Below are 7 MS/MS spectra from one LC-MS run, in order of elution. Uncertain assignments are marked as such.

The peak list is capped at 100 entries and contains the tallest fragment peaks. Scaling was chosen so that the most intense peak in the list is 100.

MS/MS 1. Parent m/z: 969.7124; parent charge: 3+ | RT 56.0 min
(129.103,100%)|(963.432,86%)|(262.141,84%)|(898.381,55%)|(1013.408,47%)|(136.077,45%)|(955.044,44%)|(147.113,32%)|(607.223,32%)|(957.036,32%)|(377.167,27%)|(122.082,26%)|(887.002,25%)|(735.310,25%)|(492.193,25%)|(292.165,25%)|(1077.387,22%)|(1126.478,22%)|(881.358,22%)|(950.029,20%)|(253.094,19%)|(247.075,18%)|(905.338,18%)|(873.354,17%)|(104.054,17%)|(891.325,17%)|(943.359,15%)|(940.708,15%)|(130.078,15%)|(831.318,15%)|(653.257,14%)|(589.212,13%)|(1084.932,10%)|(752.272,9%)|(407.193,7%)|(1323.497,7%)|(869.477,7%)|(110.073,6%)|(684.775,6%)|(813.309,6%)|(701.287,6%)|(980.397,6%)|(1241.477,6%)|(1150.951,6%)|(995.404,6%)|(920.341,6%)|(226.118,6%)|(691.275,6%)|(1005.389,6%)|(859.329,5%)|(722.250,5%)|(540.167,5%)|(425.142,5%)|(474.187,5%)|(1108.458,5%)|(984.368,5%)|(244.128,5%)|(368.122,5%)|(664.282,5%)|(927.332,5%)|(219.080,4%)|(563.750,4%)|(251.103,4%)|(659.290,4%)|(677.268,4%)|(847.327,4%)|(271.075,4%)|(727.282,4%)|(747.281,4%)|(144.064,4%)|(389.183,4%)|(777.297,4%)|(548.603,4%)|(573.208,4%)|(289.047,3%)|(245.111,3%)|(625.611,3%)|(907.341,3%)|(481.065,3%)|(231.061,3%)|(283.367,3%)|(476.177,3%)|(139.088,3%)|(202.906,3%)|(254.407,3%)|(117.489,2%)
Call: not identified

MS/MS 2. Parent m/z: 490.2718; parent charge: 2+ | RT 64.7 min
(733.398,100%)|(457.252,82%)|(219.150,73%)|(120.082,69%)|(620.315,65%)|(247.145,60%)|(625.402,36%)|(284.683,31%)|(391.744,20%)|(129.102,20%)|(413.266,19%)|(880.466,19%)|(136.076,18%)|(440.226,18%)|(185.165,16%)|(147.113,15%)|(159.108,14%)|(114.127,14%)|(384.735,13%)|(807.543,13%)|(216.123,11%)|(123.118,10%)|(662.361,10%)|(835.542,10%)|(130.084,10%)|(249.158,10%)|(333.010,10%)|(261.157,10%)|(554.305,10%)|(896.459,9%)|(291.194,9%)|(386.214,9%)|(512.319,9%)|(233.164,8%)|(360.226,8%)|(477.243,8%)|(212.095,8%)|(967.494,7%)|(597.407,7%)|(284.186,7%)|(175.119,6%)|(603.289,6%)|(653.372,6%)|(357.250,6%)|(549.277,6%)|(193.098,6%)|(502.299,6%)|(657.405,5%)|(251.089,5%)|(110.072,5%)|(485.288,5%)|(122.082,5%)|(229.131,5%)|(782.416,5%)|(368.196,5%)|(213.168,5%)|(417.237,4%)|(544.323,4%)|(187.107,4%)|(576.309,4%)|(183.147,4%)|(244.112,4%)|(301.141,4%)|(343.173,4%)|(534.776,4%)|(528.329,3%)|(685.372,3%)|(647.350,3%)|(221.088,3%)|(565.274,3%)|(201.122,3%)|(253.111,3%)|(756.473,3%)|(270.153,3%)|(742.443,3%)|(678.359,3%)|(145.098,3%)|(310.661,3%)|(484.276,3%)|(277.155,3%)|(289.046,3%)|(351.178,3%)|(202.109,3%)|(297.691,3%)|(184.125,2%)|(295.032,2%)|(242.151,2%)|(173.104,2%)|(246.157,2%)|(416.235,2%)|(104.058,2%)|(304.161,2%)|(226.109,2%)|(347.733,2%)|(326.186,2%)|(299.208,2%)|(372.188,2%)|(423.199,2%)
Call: VFLYPNRA
Probability correct: 80%
Other candidates: none close
Peak annotations: imm F at 120.082, imm Y at 136.076, a2 at 219.150, y4^2 at 229.131, internal-FL-CO at 233.164, y2 at 246.157, b2 at 247.145, internal-LY-CO at 249.158, internal-FL at 261.157, internal-LY at 277.155, y5^2 at 310.661, y3-NH3 at 343.173, b3 at 360.226, y4-NH3 at 440.226, y4 at 457.252, y5-NH3 at 603.289, y5 at 620.315, y6 at 733.398, y7 at 880.466

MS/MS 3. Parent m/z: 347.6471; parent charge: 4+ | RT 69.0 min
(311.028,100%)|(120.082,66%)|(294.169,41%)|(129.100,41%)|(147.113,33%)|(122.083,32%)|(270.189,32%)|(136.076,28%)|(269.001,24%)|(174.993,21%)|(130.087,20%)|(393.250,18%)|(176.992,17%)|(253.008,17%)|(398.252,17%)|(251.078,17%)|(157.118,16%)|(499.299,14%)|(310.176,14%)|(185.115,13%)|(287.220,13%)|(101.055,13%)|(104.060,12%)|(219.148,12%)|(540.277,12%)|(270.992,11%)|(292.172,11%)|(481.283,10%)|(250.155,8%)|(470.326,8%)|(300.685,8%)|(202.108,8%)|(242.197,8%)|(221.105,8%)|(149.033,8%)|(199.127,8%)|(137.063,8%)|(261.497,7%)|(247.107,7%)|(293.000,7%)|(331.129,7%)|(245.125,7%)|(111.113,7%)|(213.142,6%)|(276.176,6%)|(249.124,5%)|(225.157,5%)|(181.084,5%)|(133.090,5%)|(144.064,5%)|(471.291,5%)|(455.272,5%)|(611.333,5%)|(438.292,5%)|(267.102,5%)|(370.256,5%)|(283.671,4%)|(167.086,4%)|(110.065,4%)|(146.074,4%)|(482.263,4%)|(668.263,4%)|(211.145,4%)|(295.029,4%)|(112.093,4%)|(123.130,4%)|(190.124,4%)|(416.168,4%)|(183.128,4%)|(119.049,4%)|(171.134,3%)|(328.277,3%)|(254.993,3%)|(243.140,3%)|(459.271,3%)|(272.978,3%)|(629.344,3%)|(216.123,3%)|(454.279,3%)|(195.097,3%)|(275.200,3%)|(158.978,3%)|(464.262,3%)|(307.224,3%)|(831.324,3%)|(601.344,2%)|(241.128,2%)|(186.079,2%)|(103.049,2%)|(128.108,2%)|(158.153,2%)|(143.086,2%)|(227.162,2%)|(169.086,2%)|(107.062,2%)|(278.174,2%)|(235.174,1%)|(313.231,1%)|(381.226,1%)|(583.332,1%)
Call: unidentified

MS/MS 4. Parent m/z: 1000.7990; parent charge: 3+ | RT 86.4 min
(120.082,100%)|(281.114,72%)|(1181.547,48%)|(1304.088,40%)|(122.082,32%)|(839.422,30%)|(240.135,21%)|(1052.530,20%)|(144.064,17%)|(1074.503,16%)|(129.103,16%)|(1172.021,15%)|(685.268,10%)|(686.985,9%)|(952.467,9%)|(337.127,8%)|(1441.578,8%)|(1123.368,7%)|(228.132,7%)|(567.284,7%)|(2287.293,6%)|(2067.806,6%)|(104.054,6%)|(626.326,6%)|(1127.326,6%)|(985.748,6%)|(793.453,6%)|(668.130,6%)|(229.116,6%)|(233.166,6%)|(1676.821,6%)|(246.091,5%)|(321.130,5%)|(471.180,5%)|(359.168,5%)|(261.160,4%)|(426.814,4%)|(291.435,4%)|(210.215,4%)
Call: VEEKPAAQQAPAKAEEPEEDVDMGGLFD
Probability correct: 90%
Other candidates: none close
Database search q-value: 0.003
Order taken from the database: V1-E2, E3-A10, P11-E16, P17-E18, E19-D20, V21-D22, M23-G25, F27-D28
Peak annotations: imm M at 104.054, imm F at 120.082, internal-GGL at 228.132, b2 at 229.116, internal-MGG at 246.091, internal-LF at 261.160, y2 at 281.114, internal-PAAQQA at 567.284, b16^2 at 839.422, b18^2 at 952.467, b10 at 1052.530, b20^2 at 1074.503, b22^2 at 1181.547, b25^2 at 1304.088

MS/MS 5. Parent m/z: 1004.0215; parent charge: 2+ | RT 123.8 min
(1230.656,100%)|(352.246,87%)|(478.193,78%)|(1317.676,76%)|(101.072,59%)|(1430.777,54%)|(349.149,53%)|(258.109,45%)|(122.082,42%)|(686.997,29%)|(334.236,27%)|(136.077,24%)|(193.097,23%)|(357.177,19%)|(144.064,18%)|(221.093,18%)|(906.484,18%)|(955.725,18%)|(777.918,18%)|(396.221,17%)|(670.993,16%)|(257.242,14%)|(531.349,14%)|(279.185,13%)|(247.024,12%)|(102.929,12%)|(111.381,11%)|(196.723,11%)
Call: GYQEVISPNIFNAQLWK
Probability correct: 90%
Other candidates: none close
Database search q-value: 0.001
Order taken from the database: G1-Y2, P8-I10, F11-K17
Peak annotations: imm Q at 101.072, imm Y at 136.077, a2 at 193.097, b2 at 221.093, internal-QE at 258.109, b3 at 349.149, internal-QEV at 357.177, b4 at 478.193, y7 at 906.484, y10 at 1230.656, y11 at 1317.676, y12 at 1430.777

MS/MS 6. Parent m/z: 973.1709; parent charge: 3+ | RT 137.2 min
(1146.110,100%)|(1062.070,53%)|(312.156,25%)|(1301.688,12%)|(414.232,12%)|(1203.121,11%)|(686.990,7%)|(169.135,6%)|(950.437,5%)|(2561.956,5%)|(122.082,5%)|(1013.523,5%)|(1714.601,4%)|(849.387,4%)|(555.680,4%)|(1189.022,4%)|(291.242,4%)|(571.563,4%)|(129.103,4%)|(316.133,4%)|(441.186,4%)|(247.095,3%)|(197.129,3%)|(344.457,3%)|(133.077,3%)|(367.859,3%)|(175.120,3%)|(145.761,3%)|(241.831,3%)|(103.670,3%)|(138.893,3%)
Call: EWPVDPAPPPDRILSALLANQGFNSGR
Probability correct: 60%
Other candidates: none close
Peak annotations: internal-PV-CO at 169.135, y1 at 175.120, internal-PV at 197.129, internal-PVD at 312.156, b2 at 316.133, y9 at 950.437, y20^2 at 1062.070, y22^2 at 1146.110, y25^2 at 1301.688

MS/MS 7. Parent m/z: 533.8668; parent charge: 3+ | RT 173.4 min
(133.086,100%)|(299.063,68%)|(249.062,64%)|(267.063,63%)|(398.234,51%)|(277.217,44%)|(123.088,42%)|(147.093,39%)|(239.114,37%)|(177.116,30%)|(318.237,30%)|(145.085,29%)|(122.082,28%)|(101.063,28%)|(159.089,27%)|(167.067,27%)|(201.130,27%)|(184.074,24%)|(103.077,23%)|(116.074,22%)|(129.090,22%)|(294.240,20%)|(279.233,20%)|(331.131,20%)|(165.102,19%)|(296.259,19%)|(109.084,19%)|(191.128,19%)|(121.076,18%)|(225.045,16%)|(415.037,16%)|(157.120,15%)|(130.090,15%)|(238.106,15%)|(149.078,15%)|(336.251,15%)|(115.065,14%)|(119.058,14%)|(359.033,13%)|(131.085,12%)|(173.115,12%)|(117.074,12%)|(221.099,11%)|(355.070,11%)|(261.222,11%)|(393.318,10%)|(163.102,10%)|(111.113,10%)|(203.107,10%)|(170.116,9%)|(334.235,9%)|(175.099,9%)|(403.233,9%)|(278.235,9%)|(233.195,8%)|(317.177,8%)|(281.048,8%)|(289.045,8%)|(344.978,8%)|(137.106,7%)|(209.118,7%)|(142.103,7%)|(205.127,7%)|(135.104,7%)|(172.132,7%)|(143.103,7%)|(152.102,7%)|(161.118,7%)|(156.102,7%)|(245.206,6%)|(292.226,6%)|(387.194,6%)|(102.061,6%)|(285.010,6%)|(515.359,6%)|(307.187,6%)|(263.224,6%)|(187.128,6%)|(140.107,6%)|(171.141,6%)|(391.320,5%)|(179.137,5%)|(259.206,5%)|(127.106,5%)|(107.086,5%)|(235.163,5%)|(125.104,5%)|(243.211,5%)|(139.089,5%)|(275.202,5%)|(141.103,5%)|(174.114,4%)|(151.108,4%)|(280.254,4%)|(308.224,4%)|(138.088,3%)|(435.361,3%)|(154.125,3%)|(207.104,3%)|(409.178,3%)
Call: no confident match

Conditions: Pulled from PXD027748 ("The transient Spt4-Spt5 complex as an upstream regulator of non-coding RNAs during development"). Source organism: Paramecium tetraurelia. The study examines the role of the Spt4-Spt5 elongation complex in germline non-coding transcription during meiosis in Paramecium tetraurelia. Cells expressing 3xFLAG-tagged Spt4mB or Spt5m, and control cells, were harvested at the start of the sexual cycle, and anti-FLAG pull-downs were analysed by mass spectrometry to identify interacting proteins. Anti-FLAG M2 agarose immunoprecipitation from whole-cell lysates, glycine or 3xFLAG peptide elution; TCEP reduction, MMTS blocking, trypsin digestion; nanoACQUITY RP-18 nano-LC, 160 min ACN gradient, Q Exactive data-dependent MS/MS. Conditions of this sample: material: whole-cell extract; time: beginning of sexual cycle (meiosis); medium: WGP medium, then starved; extract: anti-FLAG immunoprecipitate. Proteins were cut into peptides with trypsin. MS used: Q Exactive.